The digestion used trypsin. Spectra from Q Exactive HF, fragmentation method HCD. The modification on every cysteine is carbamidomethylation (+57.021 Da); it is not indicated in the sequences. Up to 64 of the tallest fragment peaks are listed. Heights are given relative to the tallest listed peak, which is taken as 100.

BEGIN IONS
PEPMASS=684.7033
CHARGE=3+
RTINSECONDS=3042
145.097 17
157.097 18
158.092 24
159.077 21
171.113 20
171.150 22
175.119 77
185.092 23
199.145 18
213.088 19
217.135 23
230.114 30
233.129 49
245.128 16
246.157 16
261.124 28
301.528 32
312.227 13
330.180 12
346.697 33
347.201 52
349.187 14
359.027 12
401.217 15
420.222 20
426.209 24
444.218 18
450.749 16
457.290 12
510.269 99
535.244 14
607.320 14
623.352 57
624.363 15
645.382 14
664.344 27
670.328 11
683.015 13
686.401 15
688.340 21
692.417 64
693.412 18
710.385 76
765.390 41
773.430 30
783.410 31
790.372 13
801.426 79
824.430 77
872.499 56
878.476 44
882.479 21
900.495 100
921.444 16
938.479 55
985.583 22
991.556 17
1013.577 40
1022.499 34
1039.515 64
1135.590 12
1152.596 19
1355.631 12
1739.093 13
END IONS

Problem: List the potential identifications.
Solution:
- ETGRPFLVLTNNSIYTAR (0.99)

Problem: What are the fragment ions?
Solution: 175.119 = y1, 246.157 = y2, 347.201 = y3, 510.269 = y4, 623.352 = y5, 710.385 = y6, 824.430 = y7, 938.479 = y8, 1039.515 = y9, 1152.596 = y10, 444.218 = b4, 688.340 = b6, 801.426 = b7, 401.217 = b7 2+, 900.495 = b8, 450.749 = b8 2+, 1013.577 = b9, 158.092 = y1-NH3, 330.180 = y3-NH3, 921.444 = y8-NH3, 1022.499 = y9-NH3, 1135.590 = y10-NH3, 213.088 = b2-H2O, 426.209 = b4-H2O, 670.328 = b6-H2O, 783.410 = b7-H2O, 882.479 = b8-H2O, 773.430 = a7, 872.499 = a8, 985.583 = a9, 159.077 = internal-TG, 217.135 = internal-PF-CO, 245.128 = internal-PF

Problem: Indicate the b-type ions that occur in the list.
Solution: b4, b6, b7, b8 and b9.

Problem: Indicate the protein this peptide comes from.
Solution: HAD-IIA family hydrolase (OGH68_12920, A0ABY6I5M6), residues 37 to 54.

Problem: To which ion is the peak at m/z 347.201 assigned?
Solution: Identity of m/z 347.201: y3 - the last 3 residues (TAR), charge 1+.